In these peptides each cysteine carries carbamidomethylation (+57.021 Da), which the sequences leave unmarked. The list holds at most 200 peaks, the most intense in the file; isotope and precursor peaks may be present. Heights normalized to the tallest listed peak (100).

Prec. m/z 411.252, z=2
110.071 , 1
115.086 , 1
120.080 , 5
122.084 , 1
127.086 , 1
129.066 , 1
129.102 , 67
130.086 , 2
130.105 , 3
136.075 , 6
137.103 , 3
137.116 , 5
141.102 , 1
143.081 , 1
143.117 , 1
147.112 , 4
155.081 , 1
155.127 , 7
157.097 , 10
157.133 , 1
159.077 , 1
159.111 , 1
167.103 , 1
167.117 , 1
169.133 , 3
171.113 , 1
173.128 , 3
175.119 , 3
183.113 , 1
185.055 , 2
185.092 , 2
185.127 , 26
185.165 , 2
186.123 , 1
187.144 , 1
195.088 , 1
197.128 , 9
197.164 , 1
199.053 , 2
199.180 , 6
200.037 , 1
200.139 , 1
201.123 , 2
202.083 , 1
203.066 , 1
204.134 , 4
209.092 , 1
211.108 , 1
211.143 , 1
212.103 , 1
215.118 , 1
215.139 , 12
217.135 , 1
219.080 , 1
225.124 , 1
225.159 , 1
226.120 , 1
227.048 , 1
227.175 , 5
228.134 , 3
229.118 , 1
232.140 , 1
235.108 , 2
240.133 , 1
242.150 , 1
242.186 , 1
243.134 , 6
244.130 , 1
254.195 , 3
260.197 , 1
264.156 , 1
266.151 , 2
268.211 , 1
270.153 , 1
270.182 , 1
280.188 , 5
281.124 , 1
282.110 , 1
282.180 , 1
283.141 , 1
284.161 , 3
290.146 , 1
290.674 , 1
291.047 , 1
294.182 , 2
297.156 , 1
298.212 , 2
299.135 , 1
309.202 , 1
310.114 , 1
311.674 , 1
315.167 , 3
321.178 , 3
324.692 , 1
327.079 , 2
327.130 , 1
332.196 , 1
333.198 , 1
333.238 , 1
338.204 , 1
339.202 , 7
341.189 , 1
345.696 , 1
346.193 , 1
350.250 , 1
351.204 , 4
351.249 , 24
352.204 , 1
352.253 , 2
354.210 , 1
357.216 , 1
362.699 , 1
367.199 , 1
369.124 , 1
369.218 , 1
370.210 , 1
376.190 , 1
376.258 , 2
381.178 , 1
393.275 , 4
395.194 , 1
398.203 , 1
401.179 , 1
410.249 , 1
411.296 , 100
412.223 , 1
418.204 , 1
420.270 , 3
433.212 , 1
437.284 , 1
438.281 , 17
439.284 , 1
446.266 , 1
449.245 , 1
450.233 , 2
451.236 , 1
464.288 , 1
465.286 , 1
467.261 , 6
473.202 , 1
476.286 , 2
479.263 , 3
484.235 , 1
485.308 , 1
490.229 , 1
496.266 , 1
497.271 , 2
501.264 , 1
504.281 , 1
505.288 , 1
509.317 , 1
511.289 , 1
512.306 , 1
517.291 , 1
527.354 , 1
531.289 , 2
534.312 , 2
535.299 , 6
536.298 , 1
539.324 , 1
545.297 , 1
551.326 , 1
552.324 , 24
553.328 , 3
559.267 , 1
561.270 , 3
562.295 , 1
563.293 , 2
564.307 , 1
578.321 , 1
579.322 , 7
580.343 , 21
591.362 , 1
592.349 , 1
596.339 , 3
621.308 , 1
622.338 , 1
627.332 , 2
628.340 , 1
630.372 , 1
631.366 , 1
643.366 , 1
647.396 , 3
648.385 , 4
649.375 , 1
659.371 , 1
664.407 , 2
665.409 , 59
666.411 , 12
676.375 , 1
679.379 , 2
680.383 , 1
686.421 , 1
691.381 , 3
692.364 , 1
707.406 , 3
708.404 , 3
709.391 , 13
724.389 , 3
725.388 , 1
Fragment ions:
129.10  a2
130.11  a2 13C
137.12  y1-H2O
155.13  y1
157.10  b2
169.13  int(PV-CO)
185.09  int(SP)
197.13  int(PV)
200.14  int(LN-CO)
202.08  int(NS)
228.13  int(LN)
242.19  a3
254.20  y2
266.15  int(SPV-H2O)
270.18  b3
281.12  int(NSP-H2O)
284.16  int(SPV)
297.16  int(LNS-H2O)
299.14  int(NSP)
315.17  int(LNS)
324.69  y6-NH3++
333.24  y3-H2O
351.25  y3
352.25  y3 13C
367.20  b4-NH3
398.20  int(NSPV)
412.22  int(LNSP)
420.27  y4-H2O
438.28  y4
439.28  y4 13C
534.31  y5-H2O
535.30  y5-NH3
536.30  y5-NH3 13C
552.32  y5
553.33  y5 13C
647.40  y6-H2O
648.39  y6-NH3
665.41  y6
666.41  y6 13C
Putative IDs:
1. GVLNSPVK(+8.01) - almost certain, 99%
Modified residues: a heavy SILAC label on K8 | Intensity explained: 42% | Bonds covered: 6 of 7 | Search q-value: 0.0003 | Protein match: Protein transport protein Sec24C (SEC24C, P53992) | Species: Homo sapiens | Measured neutral mass: 820.489 Da | Order not fixed by the main ion series: G1-V2

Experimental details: Derived from Homo sapiens. Protease: trypsin. How were the spectra acquired? On Orbitrap Fusion Lumos, using HCD.